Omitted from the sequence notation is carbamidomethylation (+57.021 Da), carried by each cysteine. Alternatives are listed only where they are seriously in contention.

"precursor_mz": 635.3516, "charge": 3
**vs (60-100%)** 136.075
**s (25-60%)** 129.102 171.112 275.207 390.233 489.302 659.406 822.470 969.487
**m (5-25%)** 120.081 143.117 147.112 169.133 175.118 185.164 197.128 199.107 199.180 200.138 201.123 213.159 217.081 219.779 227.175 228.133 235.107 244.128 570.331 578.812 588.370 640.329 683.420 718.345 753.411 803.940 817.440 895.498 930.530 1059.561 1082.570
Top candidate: VPTPTGSLTN(deam)LYAVVDKK 85%
Calculated monoisotopic mass: 1903.0302 Da
Precursor error: +1.4 ppm
Explained intensity: 72%
Backbone bonds with an ion: 12 of 17
What each peak is:
- y1-H2O, 129.102
- imm(Y), 136.075
- int AV-CO, 143.117
- y1, 147.112
- a2, 169.133
- int AV, 171.112
- b2, 197.128
- int PT, 199.107
- int SL, 201.123
- int TN(deam), 217.081
- int YA, 235.107
- int DK, 244.128
- y2, 275.207
- y3, 390.233
- y4, 489.302
- y5, 588.370
- b7, 640.329
- y6, 659.406
- b8, 753.411
- y15++, 803.940
- y7, 822.470
- b10, 969.487
- b11, 1082.570

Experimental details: Conditions of this sample: organism: Homo sapiens; material: ancient dental calculus; protein fraction: insoluble (GuHCl). The protease used was trypsin.